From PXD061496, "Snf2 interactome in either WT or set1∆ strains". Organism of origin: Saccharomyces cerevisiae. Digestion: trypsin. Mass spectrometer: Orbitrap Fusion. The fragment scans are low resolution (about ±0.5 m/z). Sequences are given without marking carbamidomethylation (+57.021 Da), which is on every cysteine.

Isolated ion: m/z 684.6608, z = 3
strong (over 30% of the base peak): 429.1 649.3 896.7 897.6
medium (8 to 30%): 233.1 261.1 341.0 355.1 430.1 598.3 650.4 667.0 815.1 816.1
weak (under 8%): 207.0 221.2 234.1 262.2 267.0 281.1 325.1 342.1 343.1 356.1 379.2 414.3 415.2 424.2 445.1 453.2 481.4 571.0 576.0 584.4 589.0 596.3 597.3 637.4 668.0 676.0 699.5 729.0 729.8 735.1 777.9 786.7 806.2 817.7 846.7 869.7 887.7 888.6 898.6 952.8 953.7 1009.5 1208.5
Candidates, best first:
* FLYGDGNGKGDNDN(+0.98)GLGPLK [95%]
Modifications: deamidation on N14
Elemental formula: C89H134N24O32
Calculated monoisotopic mass: 2050.9596 Da
Explained intensity: 47%
Protein: SWI/SNF complex subunit SWI3 (SWI3, P32591)
Position in protein: 574-593
Protein's organism: Saccharomyces cerevisiae
Precursor neutral mass: 2050.961 Da
Residues the ladder does not order: F1-L2, G4-D5, G6-N7, G8-G10, D11-D13, G15-L16, G17-K20
Ion assignments:
233.1 a2
261.1 b2
414.3 y4
424.2 b3
429.1 y13+++
584.4 y6
596.3 b5
598.3 y18+++
699.5 y7
729.0 y15++
735.1 b14++
815.1 y17++
896.7 y18++ or b18++
1009.5 b10